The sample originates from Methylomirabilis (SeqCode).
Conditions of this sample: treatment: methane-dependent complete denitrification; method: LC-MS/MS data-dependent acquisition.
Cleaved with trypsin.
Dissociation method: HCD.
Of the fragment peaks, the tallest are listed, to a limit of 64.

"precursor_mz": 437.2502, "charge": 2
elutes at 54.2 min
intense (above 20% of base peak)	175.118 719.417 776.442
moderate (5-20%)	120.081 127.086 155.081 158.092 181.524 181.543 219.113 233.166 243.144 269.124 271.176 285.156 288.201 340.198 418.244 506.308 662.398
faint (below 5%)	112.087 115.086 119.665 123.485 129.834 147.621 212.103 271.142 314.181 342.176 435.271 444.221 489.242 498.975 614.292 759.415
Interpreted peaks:
175.118,y1 +R
288.201,y2 +L
435.271,y3 +F
506.308,y4 +A
662.398,y6 +GV
719.417,y7 +G
776.442,y8 +G
155.081,b2 +PG
212.103,b3 +G
269.124,b4 +G
158.092,y1-NH3
271.176,y2-NH3
418.244,y3-NH3
759.415,y8-NH3
127.086,a2
219.113,int AF
285.156,int GGVA
112.087,imm R-NH3
120.081,imm F
Potential peptides:
1. PGGGVAFLR (confidence 99%)
PTMs: none | Theoretical neutral mass: 872.4868 Da | Mass error: -1.1 ppm | Share of listed intensity explained: 80% | Cleavages seen: 8 of 8 | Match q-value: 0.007 | Cleavage: one end was not made by the enzyme